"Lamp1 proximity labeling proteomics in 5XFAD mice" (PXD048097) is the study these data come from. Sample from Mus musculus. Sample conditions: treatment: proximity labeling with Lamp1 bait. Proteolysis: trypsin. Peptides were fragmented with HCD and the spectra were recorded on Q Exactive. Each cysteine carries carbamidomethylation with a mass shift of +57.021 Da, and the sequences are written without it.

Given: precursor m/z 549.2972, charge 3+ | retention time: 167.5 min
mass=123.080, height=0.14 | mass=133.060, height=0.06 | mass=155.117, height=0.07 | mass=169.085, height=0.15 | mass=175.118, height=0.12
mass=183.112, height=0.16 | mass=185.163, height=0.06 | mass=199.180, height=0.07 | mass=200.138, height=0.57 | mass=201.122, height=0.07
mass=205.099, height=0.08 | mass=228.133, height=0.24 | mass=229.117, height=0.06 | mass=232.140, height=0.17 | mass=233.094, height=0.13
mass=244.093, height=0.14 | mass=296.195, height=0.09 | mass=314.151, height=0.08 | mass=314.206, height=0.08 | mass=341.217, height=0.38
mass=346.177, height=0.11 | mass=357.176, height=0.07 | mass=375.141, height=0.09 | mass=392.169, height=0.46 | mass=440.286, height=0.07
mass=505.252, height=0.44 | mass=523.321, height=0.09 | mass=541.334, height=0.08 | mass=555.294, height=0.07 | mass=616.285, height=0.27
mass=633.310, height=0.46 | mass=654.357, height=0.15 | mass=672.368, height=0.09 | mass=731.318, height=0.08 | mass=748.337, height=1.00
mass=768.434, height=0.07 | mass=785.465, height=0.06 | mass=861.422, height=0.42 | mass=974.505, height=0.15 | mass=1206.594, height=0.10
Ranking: {"NLLVTMLIDQLCGR": "secure"}
Theoretical neutral mass: 1644.8691 Da
Mass error: +0.4 ppm
Share of listed intensity explained: 90%
From protein: Acetyl-CoA carboxylase 1 (Acaca, Q5SWU9)
Residues: 1037-1050
Precursor neutral mass: 1644.870 Da
Assigned peaks: 175.12 y1+; 183.11 int VT-H2O; 200.14 a2+; 201.12 int VT; 205.10 int TM-CO; 228.13 b2+; 229.12 int ID; 232.14 y2+; 233.09 int TM; 244.09 int DQ; 296.20 int LVT-H2O; 314.21 int LVT; 341.22 b3+; 346.18 int TML; 357.18 int IDQ; 375.14 y3-NH3+; 392.17 y3+; 440.29 b4+; 505.25 y4+; 523.32 b5-H2O+; 541.33 b5+; 616.29 y5-NH3+; 633.31 y5+; 654.36 b6-H2O+; 672.37 b6+; 731.32 y6-NH3+; 748.34 y6+; 768.43 b7-NH3+; 785.47 b7+; 861.42 y7+; 974.51 y8+; 1206.59 y10+